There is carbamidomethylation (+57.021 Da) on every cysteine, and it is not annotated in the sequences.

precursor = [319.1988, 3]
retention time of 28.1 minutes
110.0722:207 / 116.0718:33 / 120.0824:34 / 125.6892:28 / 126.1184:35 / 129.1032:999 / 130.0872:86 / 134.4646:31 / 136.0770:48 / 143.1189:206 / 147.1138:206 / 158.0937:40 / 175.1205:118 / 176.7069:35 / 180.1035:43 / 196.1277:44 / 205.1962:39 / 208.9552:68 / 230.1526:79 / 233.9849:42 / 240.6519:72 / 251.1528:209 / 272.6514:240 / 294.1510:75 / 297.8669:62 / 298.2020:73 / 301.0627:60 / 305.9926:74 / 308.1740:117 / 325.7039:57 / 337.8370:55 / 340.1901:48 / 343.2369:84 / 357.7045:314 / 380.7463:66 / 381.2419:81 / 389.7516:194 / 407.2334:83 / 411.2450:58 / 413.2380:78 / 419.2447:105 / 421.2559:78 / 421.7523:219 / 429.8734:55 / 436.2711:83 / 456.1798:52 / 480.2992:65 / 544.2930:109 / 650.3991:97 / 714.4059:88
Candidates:
- LKGIHIM(+15.99)K - high, 99%
Calculated mass: 954.5685 Da
Mass error: +6.4 ppm
Bond coverage: 6 of 7
Matched peaks: 110.0722 immonium H, 129.1032 y1-H2O+, 130.0872 y1-NH3+, 147.1138 y1+, 230.1526 y2-CH4SO+, 240.6519 y4-CH4SO++, 272.6514 y4++, 294.1510 y2+, 297.8669 precursor-CH4SO+++, 308.1740 internal GIH, 325.7039 y6-CH4SO++, 343.2369 y3-CH4SO+, 357.7045 y6++, 389.7516 y7-CH4SO++, 407.2334 y3+, 413.2380 y7-NH3++, 421.2559 internal GIHI, 421.7523 y7++, 436.2711 internal KGIH, 480.2992 y4-CH4SO+, 544.2930 y4+, 650.3991 y6-CH4SO+, 714.4059 y6+

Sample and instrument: Sample species: Homo sapiens. Peptides were produced with trypsin as the protease. Fragmentation by HCD.